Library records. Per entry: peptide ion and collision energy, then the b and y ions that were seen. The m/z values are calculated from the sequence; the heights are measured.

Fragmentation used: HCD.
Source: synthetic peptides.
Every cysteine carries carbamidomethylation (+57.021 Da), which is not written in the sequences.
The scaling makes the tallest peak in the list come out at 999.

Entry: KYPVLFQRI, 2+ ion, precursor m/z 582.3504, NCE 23
292.166[315] (b2+)
388.245[6] (y6++)
389.218[7] (b3+)
416.262[11] (y3+)
436.771[362] (y7++)
488.287[13] (b4+)
516.803[28] (b8++)
518.303[280] (y8++)
563.330[55] (y4+)
601.371[18] (b5+)
676.414[80] (y5+)
775.482[36] (y6+)
872.535[999] (y7+)
876.498[8] (b7+)
1035.599[171] (y8+)

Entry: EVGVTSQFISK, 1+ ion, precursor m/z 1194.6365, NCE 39
147.113[241] (y1+)
229.118[240] (b2+)
234.145[918] (y2+)
286.140[999] (b3+)
347.229[360] (y3+)
385.208[355] (b4+)
486.256[175] (b5+)
494.297[465] (y4+)
573.288[160] (b6+)
848.415[148] (b8+)

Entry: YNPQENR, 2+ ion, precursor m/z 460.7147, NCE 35
175.119[202] (y1+)
278.114[59] (b2+)
289.162[133] (y2+)
322.162[385] (y5++)
418.204[68] (y3+)
546.263[152] (y4+)
643.316[999] (y5+)
757.359[39] (y6+)

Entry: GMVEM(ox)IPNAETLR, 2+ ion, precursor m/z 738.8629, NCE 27
175.119[32] (y1+)
189.069[69] (b2+)
288.138[54] (b3+)
389.251[38] (y3+)
400.717[33] (y7++)
417.180[33] (b4+)
518.293[37] (y4+)
564.216[79] (b5+)
589.330[23] (y5+)
595.298[23] (y10++)
644.832[28] (y11++)
677.300[105] (b6+)
703.373[31] (y6+)
800.426[999] (y7+)
913.510[162] (y8+)
1060.546[126] (y9+)
1189.588[112] (y10+)
1288.657[23] (y11+)

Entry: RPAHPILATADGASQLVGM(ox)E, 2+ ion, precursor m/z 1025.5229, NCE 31
295.096[160] (y2+)
352.117[235] (y3+)
451.186[172] (y4+)
462.257[381] (b4+)
600.828[205] (b12++)
636.346[389] (b13++)
672.394[165] (b6+)
679.862[194] (b14++)
743.892[940] (b15++)
785.478[204] (b7+)
800.434[999] (b16++)
849.968[317] (b17++)
856.515[151] (b8+)
878.479[149] (b18++)
1143.627[294] (b11+)
1271.686[225] (b13+)
1358.718[122] (b14+)
1486.776[240] (b15+)
1599.860[171] (b16+)

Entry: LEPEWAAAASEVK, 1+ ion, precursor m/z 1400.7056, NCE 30
462.256[237] (y4+)
533.293[375] (y5+)
604.330[463] (y6+)
655.309[118] (b5+)
675.367[519] (y7+)
726.346[274] (b6+)
746.404[343] (y8+)
797.383[185] (b7+)
868.420[308] (b8+)
932.484[293] (y9+)
939.457[318] (b9+)
1158.579[999] (y11+)

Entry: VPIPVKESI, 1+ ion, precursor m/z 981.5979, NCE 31
197.128[304] (b2+)
310.213[83] (b3+)
407.265[134] (b4+)
476.271[399] (y4+)
506.334[88] (b5+)
575.340[48] (y5+)
634.429[98] (b6+)
672.393[999] (y6+)
763.471[127] (b7+)
785.477[48] (y7+)
850.503[84] (b8+)
882.529[81] (y8+)

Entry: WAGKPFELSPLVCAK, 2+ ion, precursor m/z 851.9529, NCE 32
147.113[89] (y1+)
218.150[85] (y2+)
258.124[223] (b2+)
315.145[175] (b3+)
378.181[367] (y3+)
443.240[114] (b4+)
477.249[130] (y4+)
557.290[48] (b10++)
630.836[93] (y11++)
687.386[465] (y6+)
694.884[58] (y12++)
723.395[64] (y13++)
758.913[33] (y14++)
774.418[218] (y7+)
816.404[52] (b7+)
887.502[135] (y8+)
1016.520[179] (b9+)
1016.544[179] (y9+)
1163.613[72] (y10+)
1260.666[999] (y11+)
1325.725[44] (b12+)

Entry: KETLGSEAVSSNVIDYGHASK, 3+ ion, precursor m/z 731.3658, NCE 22
147.113[94] (y1+)
234.145[117] (y2+)
258.145[90] (b2+)
305.182[111] (y3+)
331.666[133] (y6++)
389.180[47] (y7++)
408.709[44] (b8++)
442.241[53] (y4+)
445.722[225] (y8++)
458.243[123] (b9++)
472.277[48] (b4+)
495.256[103] (y9++)
499.262[149] (y5+)
501.759[106] (b10++)
529.298[64] (b5+)
552.278[70] (y10++)
595.794[78] (y11++)
602.296[344] (b12++)
639.310[210] (y12++)
651.830[716] (b13++)
662.326[235] (y6+)
688.844[64] (y13++)
708.372[104] (b14++)
724.362[62] (y14++)
745.373[71] (b7+)
765.886[147] (b15++)
777.353[601] (y7+)
816.410[242] (b8+)
832.400[53] (y16++)
860.910[108] (y17++)
890.437[999] (y8+)
915.478[251] (b9+)
944.458[85] (b18++)
967.976[288] (y19++)
979.976[140] (b19++)
989.505[207] (y9+)
1002.510[143] (b10+)
1023.492[92] (b20++)
1032.498[205] (y20++)
1103.548[91] (y10+)
1190.580[83] (y11+)
1203.585[229] (b12+)
1277.612[150] (y12+)
1302.654[103] (b13+)

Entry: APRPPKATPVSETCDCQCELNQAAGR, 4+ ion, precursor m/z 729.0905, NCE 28
175.119[63] (y1+)
232.140[403] (y2+)
251.640[19] (y5++)
303.178[394] (y3+)
308.662[68] (y6++)
325.198[79] (b3+)
365.204[35] (y7++)
374.215[502] (y4+)
410.245[148] (b8++)
444.914[50] (b13+++)
502.273[335] (y5+)
508.306[250] (b10++)
509.740[115] (y9++)
536.600[133] (b15+++)
551.822[50] (b11++)
573.770[45] (y10++)
589.943[78] (b16+++)
616.316[999] (y6+)
632.629[95] (b17+++)
647.399[31] (b6+)
653.785[28] (y11++)
666.867[381] (b13++)
685.973[249] (b18+++)
718.436[20] (b7+)
729.400[743] (y7+)
746.882[327] (b14++)
766.682[17] (b20+++)
799.019[15] (y21+++)
804.396[912] (b15++)
804.696[34] (b21+++)
819.484[84] (b8+)
847.382[129] (b22+++)
858.443[421] (y8+)
884.411[436] (b16++)
948.441[463] (b17++)
1015.605[20] (b10+)
1018.473[441] (y9+)
1028.456[95] (b18++)
1092.977[256] (b19++)
1146.532[59] (y10+)
1149.519[59] (b20++)
1206.541[27] (b21++)

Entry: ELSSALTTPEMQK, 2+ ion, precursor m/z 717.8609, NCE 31
147.113[175] (y1+)
243.134[272] (b2+)
275.171[145] (y2+)
330.166[37] (b3+)
406.212[200] (y3+)
488.235[158] (b5+)
601.319[31] (b6+)
632.307[999] (y5+)
733.355[486] (y6+)
834.403[913] (y7+)
947.487[684] (y8+)
1018.524[300] (y9+)
1105.556[178] (y10+)
1192.588[437] (y11+)

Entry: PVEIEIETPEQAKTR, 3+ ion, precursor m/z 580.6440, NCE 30
175.119[60] (y1+)
197.128[553] (b2+)
276.167[94] (y2+)
302.182[13] (y5++)
326.171[538] (b3+)
366.704[10] (y6++)
404.262[92] (y3+)
415.230[716] (y7++)
439.255[195] (b4+)
465.754[326] (y8++)
475.299[142] (y4+)
530.275[128] (y9++)
568.298[334] (b5+)
586.817[245] (y10++)
603.357[196] (y5+)
651.338[305] (y11++)
681.382[190] (b6+)
707.880[254] (y12++)
732.400[125] (y6+)
772.402[561] (y13++)
810.424[118] (b7+)
821.936[200] (y14++)
829.453[999] (y7+)
911.472[67] (b8+)
930.500[321] (y8+)
1059.543[296] (y9+)
1172.627[87] (y10+)
1301.670[71] (y11+)